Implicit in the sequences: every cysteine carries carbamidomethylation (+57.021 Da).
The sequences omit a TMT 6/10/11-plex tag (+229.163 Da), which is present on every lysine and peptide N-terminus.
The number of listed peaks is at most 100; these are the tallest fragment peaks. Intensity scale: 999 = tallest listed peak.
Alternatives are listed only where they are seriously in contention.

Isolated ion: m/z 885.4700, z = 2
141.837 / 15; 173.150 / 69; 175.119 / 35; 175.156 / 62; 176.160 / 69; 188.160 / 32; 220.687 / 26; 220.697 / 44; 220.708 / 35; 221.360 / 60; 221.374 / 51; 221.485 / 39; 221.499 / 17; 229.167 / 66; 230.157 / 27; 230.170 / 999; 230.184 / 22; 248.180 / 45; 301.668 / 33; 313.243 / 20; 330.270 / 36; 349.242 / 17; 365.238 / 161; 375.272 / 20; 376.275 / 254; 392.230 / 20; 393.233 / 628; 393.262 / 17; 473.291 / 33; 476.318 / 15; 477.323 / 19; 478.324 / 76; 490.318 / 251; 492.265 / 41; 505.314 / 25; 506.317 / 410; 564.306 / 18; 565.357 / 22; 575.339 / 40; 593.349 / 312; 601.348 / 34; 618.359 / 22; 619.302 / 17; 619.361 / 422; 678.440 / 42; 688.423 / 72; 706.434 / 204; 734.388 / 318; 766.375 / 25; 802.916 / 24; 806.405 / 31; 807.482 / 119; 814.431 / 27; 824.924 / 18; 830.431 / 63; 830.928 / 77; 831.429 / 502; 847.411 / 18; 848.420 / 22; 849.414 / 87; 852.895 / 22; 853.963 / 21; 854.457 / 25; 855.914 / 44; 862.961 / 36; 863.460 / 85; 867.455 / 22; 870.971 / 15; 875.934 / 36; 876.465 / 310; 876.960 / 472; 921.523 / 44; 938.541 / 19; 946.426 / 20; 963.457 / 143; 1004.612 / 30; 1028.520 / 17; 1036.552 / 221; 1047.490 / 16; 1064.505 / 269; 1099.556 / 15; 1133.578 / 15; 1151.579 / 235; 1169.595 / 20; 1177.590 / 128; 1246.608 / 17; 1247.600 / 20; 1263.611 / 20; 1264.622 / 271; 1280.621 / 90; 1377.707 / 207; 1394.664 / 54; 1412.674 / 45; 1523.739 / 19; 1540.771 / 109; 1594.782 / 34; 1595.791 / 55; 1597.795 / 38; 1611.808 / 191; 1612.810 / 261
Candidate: YLSLTNDDENK
Match probability: 99%
Mods: only the fixed ones | Precursor mass error: +0.3 ppm | Intensity explained: 70% | Backbone bonds with an ion: 10 of 10 | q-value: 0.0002 | Neutral mass: 1768.925 Da
Peak identities: 376.275 [y1]; 490.318 [y2]; 619.361 [y3]; 734.388 [y4]; 849.414 [y5]; 963.457 [y6]; 1064.505 [y7]; 1177.590 [y8]; 1264.622 [y9]; 1377.707 [y10]; 393.233 [b1]; 506.317 [b2]; 593.349 [b3]; 706.434 [b4]; 807.482 [b5]; 921.523 [b6]; 1036.552 [b7]; 1151.579 [b8]; 1280.621 [b9]; 1394.664 [b10]; 473.291 [y2-NH3]; 601.348 [y3-H2O]; 946.426 [y6-NH3]; 1246.608 [y9-H2O]; 1247.600 [y9-NH3]; 575.339 [b3-H2O]; 688.423 [b4-H2O]; 1133.578 [b8-H2O]; 365.238 [a1]; 478.324 [a2]; 565.357 [a3]; 678.440 [a4]; 876.465 [precursor-H2O++]; 876.960 [precursor-NH3++]; 230.170 [whole tag]

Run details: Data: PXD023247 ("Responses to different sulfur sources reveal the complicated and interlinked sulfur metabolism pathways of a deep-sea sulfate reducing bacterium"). organism=Oceanidesulfovibrio marinus. Sample details: run type: fraction series; strain: CS1; material: cells. Cleavage enzyme: trypsin. Instrument and fragmentation method: Q Exactive Plus, HCD.